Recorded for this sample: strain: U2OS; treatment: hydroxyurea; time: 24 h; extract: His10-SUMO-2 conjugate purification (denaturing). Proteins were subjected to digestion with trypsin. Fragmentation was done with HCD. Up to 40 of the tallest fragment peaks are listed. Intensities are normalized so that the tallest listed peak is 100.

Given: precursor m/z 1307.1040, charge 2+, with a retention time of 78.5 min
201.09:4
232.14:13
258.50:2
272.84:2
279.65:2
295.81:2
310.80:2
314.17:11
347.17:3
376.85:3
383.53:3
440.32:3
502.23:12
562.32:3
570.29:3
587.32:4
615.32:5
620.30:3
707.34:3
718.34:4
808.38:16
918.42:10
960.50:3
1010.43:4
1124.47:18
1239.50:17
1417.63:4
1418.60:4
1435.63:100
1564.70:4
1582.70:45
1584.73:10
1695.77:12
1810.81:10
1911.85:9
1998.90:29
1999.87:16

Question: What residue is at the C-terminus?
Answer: Arginine, i.e. R.

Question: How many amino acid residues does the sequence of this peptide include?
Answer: The peptide is 25 residues long.

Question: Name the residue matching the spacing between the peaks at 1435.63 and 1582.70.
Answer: The gap is 147.07, which matches phenylalanine (F), residue mass 147.07.

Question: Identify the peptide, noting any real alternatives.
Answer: AELMGISTDIFPVDNSDTSSSVDGR
Certainty: confident

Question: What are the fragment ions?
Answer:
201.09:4 [b2]
232.14:13 [y2]
258.50:2 [unknown]
272.84:2 [unknown]
279.65:2 [unknown]
295.81:2 [unknown]
310.80:2 [unknown]
314.17:11 [b3]
347.17:3 [y3]
376.85:3 [unknown]
383.53:3 [unknown]
440.32:3 [unknown]
502.23:12 [b5]
562.32:3 [unknown]
570.29:3 [unknown]
587.32:4 [a6]
615.32:5 [b6]
620.30:3 [y6]
707.34:3 [y7]
718.34:4 [unknown]
808.38:16 [y8]
918.42:10 [b9]
960.50:3 [unknown]
1010.43:4 [y10]
1124.47:18 [y11]
1239.50:17 [y12]
1417.63:4 [y14-H2O]
1418.60:4 [y14-NH3]
1435.63:100 [y14]
1564.70:4 [y15-H2O]
1582.70:45 [y15]
1584.73:10 [unknown]
1695.77:12 [y16]
1810.81:10 [y17]
1911.85:9 [y18]
1998.90:29 [y19]
1999.87:16 [unknown]